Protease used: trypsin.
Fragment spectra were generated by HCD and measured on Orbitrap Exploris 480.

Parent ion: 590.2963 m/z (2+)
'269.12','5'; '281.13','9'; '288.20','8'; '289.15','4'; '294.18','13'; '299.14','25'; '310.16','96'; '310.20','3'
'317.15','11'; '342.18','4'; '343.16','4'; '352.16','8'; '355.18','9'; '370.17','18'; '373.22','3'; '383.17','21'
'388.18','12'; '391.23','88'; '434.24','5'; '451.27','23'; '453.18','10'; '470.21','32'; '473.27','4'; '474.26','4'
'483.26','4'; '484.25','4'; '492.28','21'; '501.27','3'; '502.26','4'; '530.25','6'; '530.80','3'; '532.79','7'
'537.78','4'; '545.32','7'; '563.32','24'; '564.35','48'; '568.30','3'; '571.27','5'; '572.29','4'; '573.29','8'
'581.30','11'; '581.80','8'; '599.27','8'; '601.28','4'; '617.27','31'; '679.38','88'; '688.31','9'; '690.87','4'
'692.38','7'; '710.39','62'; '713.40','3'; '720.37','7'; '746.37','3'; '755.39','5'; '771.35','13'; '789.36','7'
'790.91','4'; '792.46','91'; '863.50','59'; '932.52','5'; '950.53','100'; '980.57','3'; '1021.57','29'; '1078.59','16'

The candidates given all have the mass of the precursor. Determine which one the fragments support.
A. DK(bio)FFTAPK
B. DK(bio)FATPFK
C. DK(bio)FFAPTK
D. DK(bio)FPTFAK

B

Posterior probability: 90%
Marked peaks: 391.23 (y3), 710.39 (y6), 470.21 (b2), 617.27 (b3), 563.32 (y5), 492.28 (y4), 294.18 (y2), 771.35 (b5-H2O), 453.18 (b2-NH3), 688.31 (b4), 599.27 (b3-H2O), 789.36 (b5), 532.79 (y7++), 373.22 (y3-H2O)